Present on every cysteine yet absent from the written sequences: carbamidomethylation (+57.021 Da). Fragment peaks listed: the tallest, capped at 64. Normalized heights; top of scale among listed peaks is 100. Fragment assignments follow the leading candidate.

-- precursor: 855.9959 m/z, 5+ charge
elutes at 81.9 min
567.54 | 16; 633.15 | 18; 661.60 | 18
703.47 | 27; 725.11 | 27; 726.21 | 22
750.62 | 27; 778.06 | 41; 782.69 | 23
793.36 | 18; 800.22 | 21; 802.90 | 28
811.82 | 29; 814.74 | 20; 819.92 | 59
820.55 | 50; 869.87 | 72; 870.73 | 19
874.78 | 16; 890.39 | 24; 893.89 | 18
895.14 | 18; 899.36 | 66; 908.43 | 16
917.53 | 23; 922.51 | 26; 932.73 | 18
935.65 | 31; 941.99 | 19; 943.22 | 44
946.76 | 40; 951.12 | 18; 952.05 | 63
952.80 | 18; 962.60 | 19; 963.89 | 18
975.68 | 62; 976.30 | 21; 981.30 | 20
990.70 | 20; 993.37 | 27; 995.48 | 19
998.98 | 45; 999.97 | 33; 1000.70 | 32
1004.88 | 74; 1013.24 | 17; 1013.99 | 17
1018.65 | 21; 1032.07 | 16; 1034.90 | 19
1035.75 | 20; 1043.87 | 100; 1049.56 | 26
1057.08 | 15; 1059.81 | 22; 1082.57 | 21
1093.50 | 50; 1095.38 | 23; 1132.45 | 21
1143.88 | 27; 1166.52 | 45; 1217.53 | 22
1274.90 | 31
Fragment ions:
567.54  y(10)++
819.92  y(14)++
943.22  y(16)++
1093.50  y(19)++
1143.88  y(20)++
1274.90  y(22)++
899.36  y(23)+++
952.05  y(25)+++
975.68  y(26)+++
1004.88  y(27)+++
1166.52  b(11)
976.30  b(9)-H2O
Best hit: FVEDSAESEDGVSASAFDFTVSNFVDNLYGYPEGKDVLR
P(correct): 90%
Not ruled out: none found
Mods: none | Calculated mass: 4274.9444 Da | Intensity explained: 29% | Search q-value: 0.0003

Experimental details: Species listed for the study: Mus musculus and Rattus norvegicus. Protein digestion was performed with trypsin. Low-resolution MS/MS; allow 0.5 m/z on fragment masses.